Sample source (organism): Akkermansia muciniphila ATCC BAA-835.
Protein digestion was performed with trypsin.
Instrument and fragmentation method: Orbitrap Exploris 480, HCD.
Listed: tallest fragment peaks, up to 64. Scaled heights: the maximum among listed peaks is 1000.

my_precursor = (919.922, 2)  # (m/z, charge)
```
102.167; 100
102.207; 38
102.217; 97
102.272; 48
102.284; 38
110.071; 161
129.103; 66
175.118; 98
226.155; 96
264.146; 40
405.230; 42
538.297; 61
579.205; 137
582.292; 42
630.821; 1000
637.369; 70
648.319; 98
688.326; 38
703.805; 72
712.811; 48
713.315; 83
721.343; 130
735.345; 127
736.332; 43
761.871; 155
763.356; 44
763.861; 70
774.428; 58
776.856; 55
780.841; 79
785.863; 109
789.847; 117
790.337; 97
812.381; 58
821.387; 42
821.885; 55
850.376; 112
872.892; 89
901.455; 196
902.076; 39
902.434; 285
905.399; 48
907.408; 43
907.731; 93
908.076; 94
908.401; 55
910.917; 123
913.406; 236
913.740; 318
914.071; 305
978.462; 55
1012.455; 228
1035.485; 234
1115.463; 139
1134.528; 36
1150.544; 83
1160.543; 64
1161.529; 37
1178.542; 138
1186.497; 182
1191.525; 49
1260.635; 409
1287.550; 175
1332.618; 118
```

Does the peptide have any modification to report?
No, nothing to report.

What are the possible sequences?
GGSDFDPKGKSDNEVMR
How sure: 99%
Next best: nothing close

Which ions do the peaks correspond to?
630.821 = y11 2+; 1260.635 = y11; 1035.485 = y9; 1287.550 = b13-H2O; 761.871 = y13 2+; 579.205 = b6; 910.917 = parent-H2O 2+; 850.376 = y7; 648.319 = y5; 175.118 = y1; 978.462 = y8; 1191.525 = b12; 582.292 = y10 2+; 405.230 = y3; 688.326 = y12 2+
Probably co-isolated: LRKCQNCGSSTPGHTACPNCGTYTTR (3+, m/z 919.41): 1012.455 = y9; 1115.463 = y10; 1178.542 = b11; 1186.497 = y11; 1332.618 = b13